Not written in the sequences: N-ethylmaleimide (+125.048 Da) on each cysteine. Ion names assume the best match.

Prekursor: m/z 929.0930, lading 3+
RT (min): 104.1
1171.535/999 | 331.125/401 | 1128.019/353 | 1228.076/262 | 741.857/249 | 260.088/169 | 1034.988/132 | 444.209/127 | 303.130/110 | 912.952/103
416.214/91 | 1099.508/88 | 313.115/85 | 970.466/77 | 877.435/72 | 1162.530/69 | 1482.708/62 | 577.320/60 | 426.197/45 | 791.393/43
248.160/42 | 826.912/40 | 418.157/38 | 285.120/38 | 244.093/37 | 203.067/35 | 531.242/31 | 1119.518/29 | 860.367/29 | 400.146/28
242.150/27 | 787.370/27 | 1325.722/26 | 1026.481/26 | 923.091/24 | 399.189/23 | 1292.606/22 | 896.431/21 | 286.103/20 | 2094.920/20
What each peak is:
248.160	y2
577.320	y5
1482.708	y13
741.857	y13^2
791.393	y14^2
826.912	y15^2
877.435	y16^2
912.952	y17^2
970.466	y18^2
1034.988	y19^2
1099.508	y20^2
1128.019	y21^2
1171.535	y22^2
1228.076	y23^2
203.067	b2
260.088	b3
331.125	b4
444.209	b5
531.242	b6
1162.530	y22-18^2
313.115	b4-18
426.197	b5-18
303.130	a4
416.214	a5
923.091	prec-18^3
242.150	int(GAI)
244.093	int(DGA)
Putative peptide: SDGAISGEEDATAVPERGYTSDSEITK (99%)
Modifications: none
Formula: C114H181N31O50
Theoretical neutral mass: 2784.2574 Da
Mass error: -0.1 ppm
Intensity explained: 92%
Bond coverage: 15 of 26
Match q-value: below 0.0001
Protein's organism: Drosophila melanogaster
Measured neutral mass: 2784.257 Da

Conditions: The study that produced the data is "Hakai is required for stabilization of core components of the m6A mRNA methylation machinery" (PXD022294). The material is from Drosophila melanogaster. Experimental condition: strain: S2R+; material: cells; genotype: control knockdown (lacZ dsRNA). Proteolysis: trypsin. MS/MS on Q Exactive Plus, fragmentation by HCD.